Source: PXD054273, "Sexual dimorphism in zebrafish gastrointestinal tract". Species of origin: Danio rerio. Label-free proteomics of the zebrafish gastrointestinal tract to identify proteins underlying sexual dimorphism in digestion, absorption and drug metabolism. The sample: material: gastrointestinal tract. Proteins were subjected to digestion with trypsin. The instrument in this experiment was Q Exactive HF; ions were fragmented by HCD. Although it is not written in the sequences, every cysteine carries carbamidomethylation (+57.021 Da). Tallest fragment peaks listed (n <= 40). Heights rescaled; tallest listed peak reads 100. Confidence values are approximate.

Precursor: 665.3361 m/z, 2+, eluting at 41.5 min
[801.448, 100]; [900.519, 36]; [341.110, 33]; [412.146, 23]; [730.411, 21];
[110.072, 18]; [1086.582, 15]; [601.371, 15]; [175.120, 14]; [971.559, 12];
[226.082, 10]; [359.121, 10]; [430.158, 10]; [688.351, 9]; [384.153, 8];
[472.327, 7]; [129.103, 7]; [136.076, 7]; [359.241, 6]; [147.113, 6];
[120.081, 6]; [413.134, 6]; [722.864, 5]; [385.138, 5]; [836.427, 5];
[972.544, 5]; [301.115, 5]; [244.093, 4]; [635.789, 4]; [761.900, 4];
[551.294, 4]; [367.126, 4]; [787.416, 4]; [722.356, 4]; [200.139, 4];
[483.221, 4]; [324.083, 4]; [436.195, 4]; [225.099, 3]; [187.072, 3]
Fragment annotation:
801.45  y7
900.52  y8
341.11  b3-H2O
412.15  b4-H2O
730.41  y6
1086.58  y10
601.37  y5
175.12  y1
971.56  y9
226.08  b2-H2O
359.12  b3
430.16  b4
472.33  y4
359.24  y3
413.13  b4-NH3
301.12  NDA internal
244.09  b2
187.07  DA internal
Top candidate: ENDAVAEEIAIR, probability 99%
Formula: C55H92N16O22
Monoisotopic mass: 1328.6572 Da
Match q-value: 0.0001
Taxon: Danio rerio
Measured neutral mass: 1328.658 Da
Residues the ladder does not order: E1-N2, A10-I11